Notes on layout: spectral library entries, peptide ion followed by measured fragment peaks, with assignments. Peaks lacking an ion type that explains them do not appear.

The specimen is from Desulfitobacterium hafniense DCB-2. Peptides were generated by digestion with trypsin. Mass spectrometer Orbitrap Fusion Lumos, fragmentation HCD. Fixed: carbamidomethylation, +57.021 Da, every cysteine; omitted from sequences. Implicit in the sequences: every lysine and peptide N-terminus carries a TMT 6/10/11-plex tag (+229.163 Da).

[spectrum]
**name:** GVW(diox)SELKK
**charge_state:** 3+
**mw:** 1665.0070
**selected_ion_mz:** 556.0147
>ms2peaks
peak 230.172 / 100.0 "cleaved tag"
peak 287.194 / 13.7 "b1"
peak 358.269 / 11.2 "a2"
peak 376.280 / 33.8 "y1"
peak 386.264 / 13.0 "b2"
peak 423.817 / 14.6 "y3^2"
peak 531.856 / 19.8 "y5^2"
peak 604.336 / 10.8 "b3"
peak 632.379 / 27.4 "y6-NH3^2"
peak 632.880 / 27.8 "y6-NH3^2 M+1"
peak 640.891 / 9.0 "y6^2"
peak 645.883 / 7.9 "b7^2"
peak 646.385 / 9.5 "b7^2 M+1"
peak 690.426 / 6.5 "y7^2"
peak 690.927 / 7.5 "y7^2 M+1"
peak 691.368 / 7.3 "b4"
peak 733.541 / 7.1 "y2"
peak 792.418 / 12.1 "a5"
peak 820.413 / 24.6 "b5"
peak 933.498 / 11.1 "b6"
Est. probability: 90%

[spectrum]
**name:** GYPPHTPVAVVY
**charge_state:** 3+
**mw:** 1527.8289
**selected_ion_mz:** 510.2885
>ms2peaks
peak 110.072 / 100.0 "H immonium"
peak 136.077 / 38.9 "Y immonium"
peak 182.083 / 36.9 "y1"
peak 230.172 / 32.3 "cleaved tag"
peak 268.168 / 24.3 "int PVA"
peak 281.152 / 10.2 "y2"
peak 367.236 / 7.0 "int PVAV"
peak 391.217 / 25.8 "b5^2"
peak 432.736 / 12.0 "b6-H2O^2"
peak 441.742 / 36.1 "b6^2"
peak 450.260 / 40.7 "b2"
peak 481.264 / 11.2 "b7-H2O^2"
peak 490.268 / 7.3 "b7^2"
peak 530.798 / 14.4 "b8-H2O^2"
peak 539.802 / 14.7 "b8^2"
peak 540.305 / 17.3 "y10^2"
peak 547.314 / 6.0 "b3"
peak 566.316 / 6.0 "b9-H2O^2"
peak 575.323 / 9.3 "b9^2"
peak 753.432 / 6.0 "a5"
peak 781.426 / 16.7 "b5"
peak 854.479 / 6.6 "a6"
peak 882.477 / 11.9 "b6"
Est. probability: 99%